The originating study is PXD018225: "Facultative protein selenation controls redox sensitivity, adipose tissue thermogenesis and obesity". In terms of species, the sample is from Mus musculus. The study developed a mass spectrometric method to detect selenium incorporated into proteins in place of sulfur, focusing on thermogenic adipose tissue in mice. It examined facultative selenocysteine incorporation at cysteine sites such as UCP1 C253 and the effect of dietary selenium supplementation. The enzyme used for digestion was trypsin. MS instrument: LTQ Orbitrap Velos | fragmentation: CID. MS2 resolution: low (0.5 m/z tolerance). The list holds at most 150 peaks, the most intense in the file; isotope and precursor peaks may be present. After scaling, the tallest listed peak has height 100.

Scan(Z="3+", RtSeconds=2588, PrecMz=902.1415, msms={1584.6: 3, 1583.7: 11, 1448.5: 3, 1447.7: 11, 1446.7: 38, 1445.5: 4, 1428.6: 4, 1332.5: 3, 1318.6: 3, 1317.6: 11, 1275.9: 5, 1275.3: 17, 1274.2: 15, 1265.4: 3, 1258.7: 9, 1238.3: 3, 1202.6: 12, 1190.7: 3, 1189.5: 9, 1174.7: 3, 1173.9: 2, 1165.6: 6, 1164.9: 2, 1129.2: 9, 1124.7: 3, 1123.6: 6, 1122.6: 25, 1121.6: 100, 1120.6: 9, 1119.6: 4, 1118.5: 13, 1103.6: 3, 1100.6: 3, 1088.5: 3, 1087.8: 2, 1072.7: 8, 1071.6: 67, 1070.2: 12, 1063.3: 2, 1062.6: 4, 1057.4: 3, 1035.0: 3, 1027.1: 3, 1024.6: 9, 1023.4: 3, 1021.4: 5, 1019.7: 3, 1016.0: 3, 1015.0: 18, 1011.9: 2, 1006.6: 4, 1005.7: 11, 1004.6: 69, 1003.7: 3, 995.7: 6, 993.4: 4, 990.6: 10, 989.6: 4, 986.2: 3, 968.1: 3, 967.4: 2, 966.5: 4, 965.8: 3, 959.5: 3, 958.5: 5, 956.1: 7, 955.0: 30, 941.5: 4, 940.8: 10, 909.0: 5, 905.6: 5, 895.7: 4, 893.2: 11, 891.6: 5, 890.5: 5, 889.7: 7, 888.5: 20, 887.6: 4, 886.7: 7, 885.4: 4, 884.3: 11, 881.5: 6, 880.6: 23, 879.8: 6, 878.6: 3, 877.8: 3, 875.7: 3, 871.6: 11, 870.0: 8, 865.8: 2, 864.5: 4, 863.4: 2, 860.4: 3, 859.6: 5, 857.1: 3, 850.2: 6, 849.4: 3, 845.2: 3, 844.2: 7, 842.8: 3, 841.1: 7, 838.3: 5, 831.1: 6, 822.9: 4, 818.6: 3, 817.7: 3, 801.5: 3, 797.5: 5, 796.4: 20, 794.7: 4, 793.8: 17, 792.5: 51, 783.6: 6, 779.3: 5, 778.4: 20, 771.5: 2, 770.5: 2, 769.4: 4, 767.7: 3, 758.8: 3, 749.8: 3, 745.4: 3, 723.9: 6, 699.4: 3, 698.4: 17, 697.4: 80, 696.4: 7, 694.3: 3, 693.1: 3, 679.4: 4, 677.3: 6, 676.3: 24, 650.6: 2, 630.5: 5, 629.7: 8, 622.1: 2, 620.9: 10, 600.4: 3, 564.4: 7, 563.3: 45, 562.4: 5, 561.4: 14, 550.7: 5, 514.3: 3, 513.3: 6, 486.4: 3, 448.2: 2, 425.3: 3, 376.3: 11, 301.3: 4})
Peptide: [TMT6plex]-AFDLPDTEAQEHPEVVPSHK[TMT6plex]
Confidence: 0.99
Modifications: a TMT 6/10/11-plex tag on the N-terminus and a TMT 6/10/11-plex tag on K20
Elemental formula: C115[13C]8H188N28[15N]2O38
Theoretical neutral mass: 2703.3910 Da
Error: +4.3 ppm
Backbone bonds with an ion: 17 of 19
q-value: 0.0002
From protein: Chloride channel CLIC-like protein 1 (Clcc1, Q99LI2)
Species: Mus musculus
Precursor neutral mass: 2703.403 Da
What each peak is:
y1	376.3
y2	513.3
y3	600.4
y4	697.4
y5	796.4
y7	1024.6
y8	1121.6
y8²⁺	561.4
y9	1258.7
y10²⁺	694.3
y12²⁺	793.8
y16²⁺	1015.0
y17²⁺	1071.6
y18²⁺	1129.2
y19²⁺	1202.6
b2	448.2
b3	563.3
b4	676.3
b6	888.5
b7	989.6
b8	1118.5
b9	1189.5
b10	1317.6
b11	1446.7
b12	1583.7
b12²⁺	792.5
b15²⁺	955.0
b16²⁺	1004.6
y4-H2O	679.4
y5-H2O	778.4
y8-H2O	1103.6
b3+i	564.4
b4+i	677.3
y4+i	698.4
y5-H2O+i	779.3
y5+i	797.5
b6+i	889.7
b8+i	1119.6
y8+i	1122.6
b9+i	1190.7
b10+i	1318.6
b11+i	1447.7
b12+i	1584.6